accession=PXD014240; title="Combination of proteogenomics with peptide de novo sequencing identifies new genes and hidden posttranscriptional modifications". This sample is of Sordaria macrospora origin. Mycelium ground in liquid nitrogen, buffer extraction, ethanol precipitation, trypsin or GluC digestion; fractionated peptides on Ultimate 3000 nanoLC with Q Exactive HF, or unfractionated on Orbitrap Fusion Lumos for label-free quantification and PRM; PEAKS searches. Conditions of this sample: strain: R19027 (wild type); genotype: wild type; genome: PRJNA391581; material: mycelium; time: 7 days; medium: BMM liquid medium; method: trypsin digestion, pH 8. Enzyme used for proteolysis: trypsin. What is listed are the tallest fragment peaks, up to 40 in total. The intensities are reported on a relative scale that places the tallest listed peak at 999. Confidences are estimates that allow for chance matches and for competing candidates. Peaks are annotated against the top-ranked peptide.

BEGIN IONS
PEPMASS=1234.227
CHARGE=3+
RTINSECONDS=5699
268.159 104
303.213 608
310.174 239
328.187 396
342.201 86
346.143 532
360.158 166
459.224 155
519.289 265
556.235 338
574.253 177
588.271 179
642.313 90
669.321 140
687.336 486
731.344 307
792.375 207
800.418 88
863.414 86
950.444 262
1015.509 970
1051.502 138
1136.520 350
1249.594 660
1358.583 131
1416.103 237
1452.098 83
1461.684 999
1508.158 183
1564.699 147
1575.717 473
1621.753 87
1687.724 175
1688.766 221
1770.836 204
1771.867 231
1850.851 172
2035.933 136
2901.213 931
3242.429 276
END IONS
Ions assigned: y(2)+ (303.21) | y(4)+ (519.29) | y(7)+ (792.38) | y(8)+ (863.41) | y(9)+ (950.44) | y(11)+ (1136.52) | y(12)+ (1249.59) | y(14)+ (1461.68) | y(14)++ (731.34) | y(15)+ (1575.72) | y(27)+ (2901.21) | y(30)+ (3242.43) | y(30)++ (1621.75) | b(3)+ (328.19) | b(4)+ (459.22) | b(5)+ (574.25) | b(6)+ (687.34) | b(7)+ (800.42) | b(3)-H2O+ (310.17) | b(5)-H2O+ (556.24) | b(6)-H2O+ (669.32) | int(DLI) (342.20) | int(VMD) (346.14) | int(MDL) (360.16)
Proposed peptide: EVVMDLIADYEAAEDANYLNPDLGESASADTDKR
ID confidence: 90%
Share of listed intensity explained: 71% | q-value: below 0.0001 | Organism: Sordaria macrospora | Observed mass: 3699.659 Da | Order not fixed by the main ion series: E1-V3, A8-L19, P21-D22, G24-E25, S28-D30, T31-D32, K33-R34